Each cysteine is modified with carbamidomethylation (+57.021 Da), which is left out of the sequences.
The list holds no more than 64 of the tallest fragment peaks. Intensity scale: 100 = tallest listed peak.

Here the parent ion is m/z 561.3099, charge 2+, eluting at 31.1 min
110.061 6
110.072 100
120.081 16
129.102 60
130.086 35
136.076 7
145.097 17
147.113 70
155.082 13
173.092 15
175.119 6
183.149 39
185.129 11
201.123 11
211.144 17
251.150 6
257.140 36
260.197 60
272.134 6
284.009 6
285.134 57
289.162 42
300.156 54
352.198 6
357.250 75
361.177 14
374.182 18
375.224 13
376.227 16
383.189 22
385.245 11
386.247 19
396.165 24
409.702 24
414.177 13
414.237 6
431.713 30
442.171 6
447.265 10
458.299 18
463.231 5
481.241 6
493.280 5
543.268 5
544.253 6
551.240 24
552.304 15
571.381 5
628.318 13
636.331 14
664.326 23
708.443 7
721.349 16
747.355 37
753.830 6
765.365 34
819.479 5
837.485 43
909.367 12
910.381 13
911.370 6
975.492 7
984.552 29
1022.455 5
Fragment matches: 110.072 = immonium H; 357.250 = y3; 147.113 = y1; 260.197 = y2; 129.102 = y1-H2O; 285.134 = b2; 837.485 = y7; 183.149 = int(PI-CO); 747.355 = b6-H2O; 257.140 = a2; 130.086 = y1-NH3; 765.365 = b6; 431.713 = b7^2+; 984.552 = y8; 396.165 = b3-H2O; 551.240 = b4; 664.326 = b5; 383.189 = b6^2+; 374.182 = b6-H2O^2+; 458.299 = y4; 211.144 = int(PI); 120.081 = immonium F; 552.304 = precursor-H2O^2+; 414.177 = b3; 975.492 = b8; 708.443 = y6; 352.198 = int(HLT); 251.150 = int(HL); 481.241 = int(Q[Deamidated]HLT); 819.479 = y7-H2O; 571.381 = y5
What it could be:
1. HFQ[Deamidated]HLTPIK (confidence 0.99)
Elemental formula: C53H80N14O13; Share of listed intensity explained: 69%; Bond coverage: 8 of 8; Species: Homo sapiens; Order taken from the database: none

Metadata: Origin (species): Homo sapiens. Protease used: trypsin. These are HCD spectra.